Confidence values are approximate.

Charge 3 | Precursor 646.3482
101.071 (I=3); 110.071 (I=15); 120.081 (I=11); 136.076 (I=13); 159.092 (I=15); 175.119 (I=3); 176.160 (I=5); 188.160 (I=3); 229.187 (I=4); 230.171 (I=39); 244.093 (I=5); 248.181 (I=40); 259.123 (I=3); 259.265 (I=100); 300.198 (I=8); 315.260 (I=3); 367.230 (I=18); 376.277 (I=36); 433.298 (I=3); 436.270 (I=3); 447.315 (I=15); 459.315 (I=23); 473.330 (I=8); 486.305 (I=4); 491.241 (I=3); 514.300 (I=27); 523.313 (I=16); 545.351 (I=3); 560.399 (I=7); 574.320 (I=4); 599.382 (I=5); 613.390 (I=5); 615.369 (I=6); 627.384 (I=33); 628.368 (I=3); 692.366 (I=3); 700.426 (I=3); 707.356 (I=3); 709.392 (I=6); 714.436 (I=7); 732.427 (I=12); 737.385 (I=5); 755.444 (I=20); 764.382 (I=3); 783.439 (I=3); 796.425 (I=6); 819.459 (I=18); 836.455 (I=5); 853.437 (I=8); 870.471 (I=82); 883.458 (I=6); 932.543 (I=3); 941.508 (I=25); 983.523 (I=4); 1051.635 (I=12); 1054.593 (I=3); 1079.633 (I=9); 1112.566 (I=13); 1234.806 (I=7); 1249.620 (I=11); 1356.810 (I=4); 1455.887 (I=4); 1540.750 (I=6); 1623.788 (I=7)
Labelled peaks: 101.071 imm(Q); 110.071 imm(H); 120.081 imm(F); 159.092 imm(W); 230.171 cleaved tag; 244.093 internal QD; 367.230 b1; 376.277 y1; 459.315 y2-CH4SO; 486.305 a2; 514.300 b2; 523.313 y2; 627.384 b3; 692.366 y3-NH3; 709.392 y3; 732.427 y4-CH4SO; 755.444 b4; 796.425 y4; 819.459 y5-CH4SO; 853.437 b5-NH3; 870.471 b5; 883.458 y5; 932.543 y6-CH4SO; 941.508 b6; 1054.593 b7
Best candidate: [+229.1629]-HFIQDALSSWM[+15.9949]K[+229.1629] (prob. 0.99)
Mods: a TMT 6/10/11-plex tag on the N-terminus, oxidation on M11 and a TMT 6/10/11-plex tag on K12
Chemical formula: C83[13C]8H139N19[15N]2O23S
Mass error: -2.8 ppm
Bond coverage: 11 of 11
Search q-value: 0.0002
Source protein: Protein-arginine kinase (mcsB, P37570)
Protein positions: 5-16
Taxon: Bacillus subtilis
Precursor neutral mass: 1936.023 Da
Order taken from the database: none

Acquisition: Origin (species): Bacillus subtilis PY79. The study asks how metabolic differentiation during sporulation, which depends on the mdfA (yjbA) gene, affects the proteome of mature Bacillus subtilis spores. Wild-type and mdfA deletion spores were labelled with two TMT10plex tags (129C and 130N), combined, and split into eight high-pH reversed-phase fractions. Enzyme used for proteolysis: trypsin. The spectra were recorded on Orbitrap Fusion.